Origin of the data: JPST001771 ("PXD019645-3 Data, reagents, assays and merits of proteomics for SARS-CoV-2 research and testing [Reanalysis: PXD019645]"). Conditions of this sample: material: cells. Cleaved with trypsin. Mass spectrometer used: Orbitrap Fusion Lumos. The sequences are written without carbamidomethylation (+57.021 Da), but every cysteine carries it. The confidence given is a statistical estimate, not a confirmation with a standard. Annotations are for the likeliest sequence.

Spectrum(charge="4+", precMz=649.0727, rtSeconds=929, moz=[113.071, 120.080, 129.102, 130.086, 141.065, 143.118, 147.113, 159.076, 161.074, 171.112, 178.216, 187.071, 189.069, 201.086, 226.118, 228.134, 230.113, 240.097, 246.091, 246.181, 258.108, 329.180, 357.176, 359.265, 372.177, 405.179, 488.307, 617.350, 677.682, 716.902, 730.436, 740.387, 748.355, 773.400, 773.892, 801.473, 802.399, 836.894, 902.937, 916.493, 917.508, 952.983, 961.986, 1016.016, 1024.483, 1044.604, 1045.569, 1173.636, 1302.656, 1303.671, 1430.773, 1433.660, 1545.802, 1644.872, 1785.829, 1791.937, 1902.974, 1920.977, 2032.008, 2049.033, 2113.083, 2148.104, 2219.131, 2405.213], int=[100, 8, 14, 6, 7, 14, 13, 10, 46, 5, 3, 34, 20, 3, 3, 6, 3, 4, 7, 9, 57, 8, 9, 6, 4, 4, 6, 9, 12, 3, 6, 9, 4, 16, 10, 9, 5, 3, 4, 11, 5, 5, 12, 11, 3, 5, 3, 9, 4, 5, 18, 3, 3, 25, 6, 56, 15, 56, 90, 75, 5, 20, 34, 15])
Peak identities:
120.080 immonium F
129.102 y1-H2O+
130.086 y1-NH3+
143.118 internal AV-CO
147.113 y1+
159.076 internal GE-CO
161.074 a2+
171.112 internal AV
187.071 internal GE
189.069 b2+
201.086 internal EA
228.134 internal VQ
230.113 internal QE-CO
240.097 internal QE-H2O
246.091 b3+
246.181 y2+
258.108 internal QE
357.176 internal VQE
359.265 y3+
372.177 internal IEE
405.179 internal QEF
488.307 y4+
617.350 y5+
730.436 y6+
740.387 y19+++
773.400 y13++
801.473 y7+
802.399 y21+++
916.493 y8+
1016.016 y17-H2O++
1044.604 y9+
1173.636 y10+
1430.773 y12+
1545.802 y13+
1644.872 y14+
1791.937 y15+
1902.974 y16-H2O+
1920.977 y16+
2032.008 y17-NH3+
2049.033 y17+
2148.104 y18+
2219.131 y19+
2405.213 y21+
Matches:
  GMGEAVQEFVDKEEKDAIEELVK, probability 99%
Theoretical neutral mass: 2592.2629 Da | Precursor error: -0.5 ppm | Cleavages seen: 20 of 22 | Observed mass: 2592.262 Da | Stretches of unproven order: G1-M2, K12-E13